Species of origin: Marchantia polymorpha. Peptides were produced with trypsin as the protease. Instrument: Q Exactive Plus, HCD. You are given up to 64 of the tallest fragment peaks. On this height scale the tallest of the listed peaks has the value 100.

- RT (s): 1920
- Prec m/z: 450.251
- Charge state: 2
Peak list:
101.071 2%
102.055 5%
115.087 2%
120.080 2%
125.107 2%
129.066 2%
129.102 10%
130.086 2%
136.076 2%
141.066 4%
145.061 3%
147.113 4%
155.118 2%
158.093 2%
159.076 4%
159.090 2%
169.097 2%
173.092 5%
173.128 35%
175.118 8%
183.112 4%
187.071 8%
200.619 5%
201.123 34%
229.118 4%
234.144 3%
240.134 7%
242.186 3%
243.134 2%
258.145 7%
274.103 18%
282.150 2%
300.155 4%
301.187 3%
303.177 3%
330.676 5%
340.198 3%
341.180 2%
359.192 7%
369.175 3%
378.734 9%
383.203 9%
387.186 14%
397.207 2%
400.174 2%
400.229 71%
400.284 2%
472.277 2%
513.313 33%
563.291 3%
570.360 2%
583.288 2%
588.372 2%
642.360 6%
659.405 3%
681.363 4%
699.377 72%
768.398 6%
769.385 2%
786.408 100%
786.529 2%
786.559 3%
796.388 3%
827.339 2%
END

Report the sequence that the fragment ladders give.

The precursor has m/z 450.251 and charge 2+, which gives a neutral mass of 898.487 Da.

y series, read from the C-terminus, beginning at water plus a proton (19.018):
y1 175.118: +156.100 = R
y(n) 303.177: +128.059 = a gap that fits Q, or A + G (order open)
y(n) 400.229: +97.052 = P
y(n) 513.313: +113.084 = L/I
y(n) 642.360: +129.047 = E
y(n) 699.377: +57.017 = G
y(n) 786.408: +87.031 = S
Going from the last y ion to the whole peptide (MH+): 113.09 = L/I

Beginning at a proton (1.007), read the b ions from the N-terminus:
b2 201.123: +200.116 = a gap that fits L/I + S, or T + V (order open)
b3 258.145: +57.022 = G
b4 387.186: +129.041 = E

So far the sequence reads LSGELP[128.059]R, with masses in place of the unread parts. I and L are not distinguished.

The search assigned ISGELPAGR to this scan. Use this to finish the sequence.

AG accounts for the 128.059 gap (calc. 128.059).
Calculated mass 898.487 Da; observed 898.487 Da.

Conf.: very strong
Ions assigned: 101.071 = internal AG-CO, 102.055 = immonium E, 129.066 = internal AG, 145.061 = internal SG, 158.093 = y1-NH3, 159.076 = internal GE-CO, 169.097 = internal PA, 173.128 = a2, 175.118 = y1, 183.112 = b2-H2O, 187.071 = internal GE, 200.619 = y4^2, 201.123 = b2, 240.134 = b3-H2O, 243.134 = internal EL, 258.145 = b3, 274.103 = internal SGE, 300.155 = internal GEL, 303.177 = y3, 359.192 = a4, 369.175 = b4-H2O, 383.203 = y4-NH3, 387.186 = b4, 397.207 = internal GELP, 400.229 = y4, 513.313 = y5, 642.360 = y6, 681.363 = y7-H2O, 699.377 = y7, 768.398 = y8-H2O, 769.385 = y8-NH3, 786.408 = y8